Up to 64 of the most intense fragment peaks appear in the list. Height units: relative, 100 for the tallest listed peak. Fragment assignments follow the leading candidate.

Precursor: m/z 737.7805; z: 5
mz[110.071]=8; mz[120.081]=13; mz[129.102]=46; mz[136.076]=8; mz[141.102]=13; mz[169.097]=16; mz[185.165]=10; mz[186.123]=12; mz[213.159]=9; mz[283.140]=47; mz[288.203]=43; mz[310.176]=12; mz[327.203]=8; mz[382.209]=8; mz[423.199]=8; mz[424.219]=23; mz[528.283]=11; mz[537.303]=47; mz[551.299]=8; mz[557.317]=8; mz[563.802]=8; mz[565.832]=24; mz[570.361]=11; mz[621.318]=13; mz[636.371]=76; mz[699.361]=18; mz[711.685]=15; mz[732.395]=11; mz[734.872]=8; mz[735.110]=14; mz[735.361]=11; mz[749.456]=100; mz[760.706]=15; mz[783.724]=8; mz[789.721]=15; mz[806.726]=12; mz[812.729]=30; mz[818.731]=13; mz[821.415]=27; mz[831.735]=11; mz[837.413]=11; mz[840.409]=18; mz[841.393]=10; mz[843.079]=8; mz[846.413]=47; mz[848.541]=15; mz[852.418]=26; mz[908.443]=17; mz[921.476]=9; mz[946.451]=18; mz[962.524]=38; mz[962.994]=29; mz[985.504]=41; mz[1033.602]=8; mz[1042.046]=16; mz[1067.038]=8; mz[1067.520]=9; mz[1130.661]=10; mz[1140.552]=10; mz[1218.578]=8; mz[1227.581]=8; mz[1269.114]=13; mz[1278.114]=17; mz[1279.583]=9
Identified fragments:
mz,ion
749.456,y6
636.371,y5
283.140,PAN internal
537.303,y4
129.102,y1-H2O
852.418,b23³⁺
565.832,y10²⁺
424.219,y3
699.361,b13²⁺
946.451,b26³⁺
908.443,b25³⁺
1278.114,b23²⁺
169.097,PA internal
760.706,b20³⁺
711.685,b19³⁺
789.721,b21³⁺
818.731,b22³⁺
1269.114,b23-H2O²⁺
141.102,PA-CO internal
621.318,b11²⁺
120.081,immonium F
310.176,y2
528.283,b9²⁺
1130.661,y10
185.165,VL-CO internal
1140.552,b20²⁺
213.159,VL internal
1033.602,y9
563.802,b10²⁺
136.076,immonium Y
327.203,NVL internal
1218.578,b22-H2O²⁺
423.199,b4
557.317,y10-NH3²⁺
551.299,b5
1227.581,b22²⁺
382.209,PANV internal
110.071,immonium H
Assignment: DGIHKVNYKADGVTYDREAFSSTPANVLVLNYK (0.99)
PTMs: none; Formula: C165H254N44O52; Theoretical neutral mass: 3683.8584 Da; Matched intensity: 61%; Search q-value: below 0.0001; Protein's organism: Akkermansia muciniphila

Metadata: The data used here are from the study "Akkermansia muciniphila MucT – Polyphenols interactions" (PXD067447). In terms of species, the sample is from Akkermansia muciniphila ATCC BAA-835. The sample: strain: MucT (ATCC BAA-835); material: cells; medium: basal medium; treatment: vehicle control; time: 21 h. The proteins underwent trypsin digestion. Which instrument and fragmentation? Orbitrap Exploris 480 and HCD.